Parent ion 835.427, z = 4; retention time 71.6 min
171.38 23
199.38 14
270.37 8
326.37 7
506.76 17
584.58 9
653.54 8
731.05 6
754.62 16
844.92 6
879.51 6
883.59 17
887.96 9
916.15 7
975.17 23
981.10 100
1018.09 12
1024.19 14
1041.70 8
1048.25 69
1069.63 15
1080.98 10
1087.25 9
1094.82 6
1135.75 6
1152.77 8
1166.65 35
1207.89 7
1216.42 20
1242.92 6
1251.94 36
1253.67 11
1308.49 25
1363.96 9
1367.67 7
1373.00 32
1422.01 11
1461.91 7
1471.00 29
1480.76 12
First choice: VVAEPVELAQEFRKFDLNSPWETFPAYR
Posterior probability: 0.99
Theoretical neutral mass: 3337.6772 Da
Cleavages seen: 16 of 27
Protein: NADH dehydrogenase [ubiquinone] iron-sulfur protein 3, mitochondrial (NDUFS3, A0A6J0UAU7)
Position in protein: 211-238
Taxon: Pogona vitticeps
Measured neutral mass: 3337.679 Da
Order taken from the database: P5-V6, Q10-D16, F24-R28
Matched peaks: 653.54: y5; 754.62: y6 +T; 883.59: y7 +E; 1069.63: y8 +W; 1166.65: y9 +P; 1253.67: y10 +S; 1367.67: y11 +N; 1480.76: y12 +L; 1216.42: y19²⁺; 1251.94: y20²⁺ +A; 1308.49: y21²⁺ +L; 1373.00: y22²⁺ +E; 1471.00: y24²⁺ +PV; 981.10: y24³⁺; 1024.19: y25³⁺ +E; 1080.98: y27³⁺ +VA; 199.38: b2 +VV; 270.37: b3 +A; 1087.25: b19²⁺; 1135.75: b20²⁺ +P; 1242.92: y20-H2O²⁺; 1363.96: y22-H2O²⁺; 1461.91: y24-H2O²⁺; 975.17: y24-H2O³⁺; 1018.09: y25-H2O³⁺; 171.38: a2

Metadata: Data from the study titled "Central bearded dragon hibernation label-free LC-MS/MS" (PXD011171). The material is from Pogona vitticeps. Peptides were produced with trypsin as the protease. Analysis was carried out on Orbitrap Fusion Lumos. Low-resolution MS/MS; allow 0.5 m/z on fragment masses.